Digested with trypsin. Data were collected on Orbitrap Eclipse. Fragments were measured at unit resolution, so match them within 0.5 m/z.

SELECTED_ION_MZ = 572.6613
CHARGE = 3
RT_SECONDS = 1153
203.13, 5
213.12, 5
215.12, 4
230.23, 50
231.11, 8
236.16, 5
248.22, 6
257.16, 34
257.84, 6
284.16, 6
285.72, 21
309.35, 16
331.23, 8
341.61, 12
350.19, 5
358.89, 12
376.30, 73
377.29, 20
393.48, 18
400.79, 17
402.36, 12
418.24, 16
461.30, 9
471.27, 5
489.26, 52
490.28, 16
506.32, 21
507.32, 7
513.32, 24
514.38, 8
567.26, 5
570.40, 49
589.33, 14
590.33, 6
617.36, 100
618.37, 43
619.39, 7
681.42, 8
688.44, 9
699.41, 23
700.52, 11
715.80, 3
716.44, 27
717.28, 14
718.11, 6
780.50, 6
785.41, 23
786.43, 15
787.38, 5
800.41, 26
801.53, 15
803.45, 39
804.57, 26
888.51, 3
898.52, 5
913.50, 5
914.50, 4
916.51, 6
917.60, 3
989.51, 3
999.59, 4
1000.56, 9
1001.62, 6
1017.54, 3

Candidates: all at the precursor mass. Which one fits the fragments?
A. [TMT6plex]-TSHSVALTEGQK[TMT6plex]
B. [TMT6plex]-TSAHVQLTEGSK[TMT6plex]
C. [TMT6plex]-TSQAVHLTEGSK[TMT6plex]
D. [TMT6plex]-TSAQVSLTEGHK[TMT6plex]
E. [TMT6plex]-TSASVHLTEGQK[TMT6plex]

The answer is D. Matched b and y fragment ions: 4 for A, 4 for B, 6 for C, 19 for D and 6 for E.

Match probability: 99%
What each peak is: y2++ (257.16), y3++ (285.72), b4++ (309.35), b1 (331.23), y4++ (350.19), b5++ (358.89), y1 (376.30), y1 13C (377.29), b6-H2O++ (393.48), y5++ (400.79), b6++ (402.36), b2 (418.24), a3 (461.30), b3-H2O (471.27), b3 (489.26), b3 13C (490.28), y2 (513.32), y2 13C (514.38), y3 (570.40), a4 (589.33), b4 (617.36), b4 13C (618.37), y4-H2O (681.42), a5 (688.44), y4 (699.41), y4 13C (700.52), b5 (716.44), b5 13C (717.28), b6-H2O (785.41), b6-H2O 13C (786.43), y5 (800.41), y5 13C (801.53), b6 (803.45), b6 13C (804.57), b7-H2O (898.52), y6 (913.50), b7 (916.51), b7 13C (917.60), b8-H2O (999.59), y7 (1000.56), y7 13C (1001.62), b8 (1017.54)